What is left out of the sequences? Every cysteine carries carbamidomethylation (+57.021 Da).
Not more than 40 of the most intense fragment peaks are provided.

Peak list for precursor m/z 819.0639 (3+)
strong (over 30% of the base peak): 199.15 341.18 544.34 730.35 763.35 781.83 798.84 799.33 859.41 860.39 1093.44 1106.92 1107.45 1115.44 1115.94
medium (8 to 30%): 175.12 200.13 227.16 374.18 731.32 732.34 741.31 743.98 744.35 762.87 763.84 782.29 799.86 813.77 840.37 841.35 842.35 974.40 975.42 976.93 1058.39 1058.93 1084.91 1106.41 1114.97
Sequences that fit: {"LINYCLVVGGTGPVDEWGIAGAR with a calcium ion in place of two protons (+37.947 Da); the site is not settled": "uncertain, 40%"}
Neutral mass: 2454.170 Da
Marked peaks: 175.12 y1, 199.15 a2, 227.16 b2, 341.18 b3, 374.18 y4, 544.34 y6, 730.35 y7, 731.32 y7 isotope, 741.31 y15^2+, 799.33 b15^2+, 840.37 y17^2+, 841.35 y8-H2O, 859.41 y8, 860.39 y8 isotope, 975.42 b8, 976.93 y19^2+, 1058.39 y20^2+, 1093.44 y10-H2O, 1115.44 y21^2+

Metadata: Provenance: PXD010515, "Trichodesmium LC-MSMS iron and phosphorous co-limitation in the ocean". The origin of the sample is Trichodesmium erythraeum IMS101. Trichodesmium erythraeum IMS101 was grown under replete, iron-limited, phosphorus-limited and Fe/P co-limited conditions. Cell lines had been selected under 380 or 750 ppm CO2 for about 7 years. The study compares label-free proteomes across nutrient and CO2 treatments with three biological replicates each. Sample conditions: strain: IMS101. The proteins were cleaved with trypsin. The data come from Orbitrap Fusion. The fragment scans are low resolution (about ±0.5 m/z).